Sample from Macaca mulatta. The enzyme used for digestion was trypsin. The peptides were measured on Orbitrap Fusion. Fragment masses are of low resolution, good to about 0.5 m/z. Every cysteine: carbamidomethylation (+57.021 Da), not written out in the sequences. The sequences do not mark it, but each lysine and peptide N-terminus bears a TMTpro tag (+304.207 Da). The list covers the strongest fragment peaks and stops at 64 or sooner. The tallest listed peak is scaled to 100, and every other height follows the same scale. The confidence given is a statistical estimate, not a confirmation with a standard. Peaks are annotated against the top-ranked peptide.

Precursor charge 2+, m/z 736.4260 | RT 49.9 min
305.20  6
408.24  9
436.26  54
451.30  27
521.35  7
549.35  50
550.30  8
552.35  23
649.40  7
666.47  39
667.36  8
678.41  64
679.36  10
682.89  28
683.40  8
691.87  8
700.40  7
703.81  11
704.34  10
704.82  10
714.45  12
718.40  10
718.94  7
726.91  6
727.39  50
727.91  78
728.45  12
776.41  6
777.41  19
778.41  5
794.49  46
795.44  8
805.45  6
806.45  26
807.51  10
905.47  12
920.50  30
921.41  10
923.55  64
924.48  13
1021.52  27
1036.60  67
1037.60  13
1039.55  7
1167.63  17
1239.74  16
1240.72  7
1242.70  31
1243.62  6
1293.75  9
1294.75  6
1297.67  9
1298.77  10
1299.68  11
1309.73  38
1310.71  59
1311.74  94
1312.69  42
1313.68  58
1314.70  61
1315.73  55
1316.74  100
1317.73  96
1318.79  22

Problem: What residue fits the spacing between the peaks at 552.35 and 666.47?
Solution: The match is asparagine (N): gap 114.12, residue mass 114.04.

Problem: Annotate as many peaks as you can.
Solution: 727.91 (prec-H2O²⁺) | 1036.60 (y6) | 678.41 (b3) | 923.55 (y5) | 436.26 (b1) | 549.35 (b2) | 794.49 (y4) | 666.47 (y3) | 920.50 (b5) | 451.30 (y1) | 1021.52 (b6) | 806.45 (b4) | 552.35 (y2) | 777.41 (y4-NH3) | 924.48 (y5+i) | 1037.60 (y6+i) | 905.47 (y5-H2O) | 921.41 (b5+i) | 679.36 (b3+i) | 807.51 (b4+i) | 408.24 (a1) | 667.36 (y3+i) | 795.44 (y4+i) | 550.30 (b2+i) | 649.40 (y3-NH3) | 521.35 (a2) | 776.41 (y4-H2O)

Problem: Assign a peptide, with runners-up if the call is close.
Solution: MIEQNTK
How sure: 0.99

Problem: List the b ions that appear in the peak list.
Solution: b1, b2, b3, b4, b5 and b6.